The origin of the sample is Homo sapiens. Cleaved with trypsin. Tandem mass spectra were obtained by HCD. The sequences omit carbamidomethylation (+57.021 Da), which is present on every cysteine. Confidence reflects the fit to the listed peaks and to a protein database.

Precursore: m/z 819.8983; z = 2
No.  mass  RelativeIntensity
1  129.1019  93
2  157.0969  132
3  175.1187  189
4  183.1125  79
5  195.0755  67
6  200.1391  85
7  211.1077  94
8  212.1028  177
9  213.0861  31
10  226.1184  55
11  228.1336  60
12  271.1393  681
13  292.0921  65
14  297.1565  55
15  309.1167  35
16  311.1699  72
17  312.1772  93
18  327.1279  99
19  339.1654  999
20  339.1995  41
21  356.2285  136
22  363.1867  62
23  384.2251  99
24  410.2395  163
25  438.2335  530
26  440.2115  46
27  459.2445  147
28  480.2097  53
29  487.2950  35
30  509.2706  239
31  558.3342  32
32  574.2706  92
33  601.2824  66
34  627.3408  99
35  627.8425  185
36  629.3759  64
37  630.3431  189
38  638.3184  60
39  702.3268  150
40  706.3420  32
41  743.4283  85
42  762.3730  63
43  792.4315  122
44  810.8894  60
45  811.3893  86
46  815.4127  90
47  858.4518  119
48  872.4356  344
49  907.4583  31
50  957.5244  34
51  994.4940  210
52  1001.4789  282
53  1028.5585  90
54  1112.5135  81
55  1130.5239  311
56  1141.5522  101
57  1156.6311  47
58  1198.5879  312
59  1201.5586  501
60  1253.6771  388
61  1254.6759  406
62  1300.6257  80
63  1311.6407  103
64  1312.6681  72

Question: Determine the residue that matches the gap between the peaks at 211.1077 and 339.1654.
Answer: The distance between the peaks is 128.0577, which fits the residue mass of glutamine (Q), 128.0586.

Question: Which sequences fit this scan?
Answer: (-17.03)-QVQVAEEGLQDFHR (very high, 99%)

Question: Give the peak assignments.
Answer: 175.12 y1, 183.11 a2, 200.14 int. VQ-CO, 211.11 b2, 228.13 int. VQ, 311.17 a3, 312.18 y2, 339.17 b3, 410.24 a4, 438.23 b4, 459.24 y3, 509.27 b5, 574.27 y4, 601.28 y10^2, 638.32 b6, 702.33 y5, 810.89 parent-H2O^2, 811.39 parent-NH3^2, 815.41 y6, 872.44 y7, 1001.48 y8, 1112.51 y9-H2O, 1130.52 y9, 1201.56 y10, 1300.63 y11

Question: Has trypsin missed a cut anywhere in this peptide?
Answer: No site was missed.

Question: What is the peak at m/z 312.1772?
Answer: Ion y2 is the peak at m/z 312.1772: the last 2 residues (HR), charge 1+.